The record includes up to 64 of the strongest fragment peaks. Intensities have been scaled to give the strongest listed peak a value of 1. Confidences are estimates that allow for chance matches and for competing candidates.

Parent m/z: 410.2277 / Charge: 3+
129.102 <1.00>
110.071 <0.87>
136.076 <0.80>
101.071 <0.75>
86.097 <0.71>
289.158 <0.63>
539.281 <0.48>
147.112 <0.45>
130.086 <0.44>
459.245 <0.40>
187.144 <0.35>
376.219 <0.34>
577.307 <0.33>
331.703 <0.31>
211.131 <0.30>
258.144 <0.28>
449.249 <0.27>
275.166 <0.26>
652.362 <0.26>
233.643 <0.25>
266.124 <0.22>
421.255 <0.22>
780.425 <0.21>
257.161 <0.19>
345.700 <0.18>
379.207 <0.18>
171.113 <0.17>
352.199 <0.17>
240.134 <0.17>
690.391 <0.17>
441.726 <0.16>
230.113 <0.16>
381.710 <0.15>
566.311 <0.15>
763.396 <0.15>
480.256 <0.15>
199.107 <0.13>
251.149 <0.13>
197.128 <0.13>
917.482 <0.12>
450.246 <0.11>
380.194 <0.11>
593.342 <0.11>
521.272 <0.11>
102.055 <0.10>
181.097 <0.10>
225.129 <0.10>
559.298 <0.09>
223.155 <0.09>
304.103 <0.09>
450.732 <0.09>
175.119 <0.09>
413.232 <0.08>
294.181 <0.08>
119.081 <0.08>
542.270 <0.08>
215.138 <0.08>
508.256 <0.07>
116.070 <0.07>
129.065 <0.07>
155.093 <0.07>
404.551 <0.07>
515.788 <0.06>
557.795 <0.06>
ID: PTLHQIYTQK
Confidence: almost certain
Other possibilities: none
PTMs: none
Formula: C56H89N15O16
Theoretical neutral mass: 1227.6612 Da
Error: +0.1 ppm
Bond coverage: 8 of 9
Observed mass: 1227.661 Da
Peptide ends: one end was not made by the enzyme
Stretches of unproven order: T8-Q9
Ions assigned: 86.097 is imm. L/I; 101.071 is imm. Q; 110.071 is imm. H; 129.102 is y1-H2O; 130.086 is y1-NH3; 136.076 is imm. Y; 147.112 is y1; 171.113 is a2; 181.097 is b2-H2O; 187.144 is int. TL-CO; 197.128 is int. TL-H2O; 199.107 is b2; 215.138 is int. TL; 223.155 is int. LH-CO; 225.129 is b4 2+; 230.113 is int. TQ; 251.149 is int. LH; 257.161 is y2-H2O; 258.144 is y2-NH3; 266.124 is int. HQ; 289.158 is b5 2+; 294.181 is b3-H2O; 345.700 is b6 2+; 352.199 is int. TLH; 376.219 is y3; 379.207 is int. LHQ; 381.710 is y6-H2O 2+; 404.551 is p-NH3 3+; 421.255 is a4; 449.249 is b4; 450.732 is y7-NH3 2+; 459.245 is y7 2+; 480.256 is int. TLHQ; 515.788 is y8 2+; 521.272 is y4-H2O; 539.281 is y4; 542.270 is int. HQIY; 557.795 is y9-NH3 2+; 559.298 is b5-H2O; 566.311 is y9 2+; 577.307 is b5; 652.362 is y5; 690.391 is b6; 763.396 is y6-NH3; 780.425 is y6; 917.482 is y7

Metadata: The sample under study is from Maribacter sp. MAR_2009_72. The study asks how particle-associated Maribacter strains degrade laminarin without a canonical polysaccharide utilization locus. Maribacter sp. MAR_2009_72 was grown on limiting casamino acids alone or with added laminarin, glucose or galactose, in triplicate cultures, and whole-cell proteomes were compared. Conditions of this sample: strain: MAR_2009_72 (DSM 29384); material: cells; medium: HaHa_100V with 0.3 g/L casamino acids; treatment: galactose; dose: 2 g/L; time: harvest at OD600 0.25. Digestion protease: trypsin. Instrument = Q Exactive HF; fragmentation = HCD.